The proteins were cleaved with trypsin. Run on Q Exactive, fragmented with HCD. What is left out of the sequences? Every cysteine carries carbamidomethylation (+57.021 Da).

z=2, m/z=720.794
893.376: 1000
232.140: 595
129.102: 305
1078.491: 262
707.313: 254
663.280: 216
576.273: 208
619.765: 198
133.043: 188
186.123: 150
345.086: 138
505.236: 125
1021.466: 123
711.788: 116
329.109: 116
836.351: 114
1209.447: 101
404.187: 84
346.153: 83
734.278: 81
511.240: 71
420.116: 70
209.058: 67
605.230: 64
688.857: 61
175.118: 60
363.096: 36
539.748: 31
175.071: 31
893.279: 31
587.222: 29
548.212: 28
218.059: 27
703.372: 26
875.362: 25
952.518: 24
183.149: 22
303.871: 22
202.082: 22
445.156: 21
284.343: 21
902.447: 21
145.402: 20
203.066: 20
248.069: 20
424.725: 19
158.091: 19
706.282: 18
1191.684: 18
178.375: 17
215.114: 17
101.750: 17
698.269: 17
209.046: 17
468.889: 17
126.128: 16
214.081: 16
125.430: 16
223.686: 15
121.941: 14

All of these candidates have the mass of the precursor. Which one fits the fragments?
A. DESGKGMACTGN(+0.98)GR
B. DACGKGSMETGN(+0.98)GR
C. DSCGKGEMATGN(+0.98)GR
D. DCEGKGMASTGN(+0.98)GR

Option C.

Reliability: 99%
Labelled peaks: 133.043 C(cam) immonium, 158.091 y1-NH3, 175.071 a2, 175.118 y1, 186.123 int GK, 203.066 b2, 215.114 y2-NH3, 218.059 int CG, 232.140 y2, 248.069 int SC, 345.086 b3-H2O, 346.153 int CGK, 363.096 b3, 404.187 y4, 420.116 b4, 505.236 y5, 511.240 y10^2, 539.748 y11^2, 548.212 b5, 576.273 y6, 587.222 b6-H2O, 605.230 b6, 619.765 y12^2, 663.280 y13^2, 706.282 a7, 707.313 y7, 711.788 precursor-H2O^2, 734.278 b7, 836.351 y8, 875.362 y9-H2O, 893.376 y9, 1021.466 y10, 1078.491 y11, 1209.447 b12